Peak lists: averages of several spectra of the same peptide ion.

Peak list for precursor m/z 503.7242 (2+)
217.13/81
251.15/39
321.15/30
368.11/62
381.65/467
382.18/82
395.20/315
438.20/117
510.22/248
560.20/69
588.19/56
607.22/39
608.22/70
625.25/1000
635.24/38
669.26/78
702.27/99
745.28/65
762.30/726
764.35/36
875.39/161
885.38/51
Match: MLHDDGYR
Confidence: high, 99%
PTMs: none
Formula: C42H63N13O14S
Bonds covered: 6 of 7
Residues the ladder does not order: Y7-R8
Peak annotations: a2 217.13, int. LH 251.15, y2-NH3 321.15, int. HDD 368.11, y6 2+ 381.65, b3 382.18, y3 395.20, y7 2+ 438.20, y4 510.22, y5-NH3 608.22, y5 625.25, b6 669.26, y6-NH3 745.28, y6 762.30, y7 875.39

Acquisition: Organism of origin: Zea mays. How were the ions fragmented? By CID.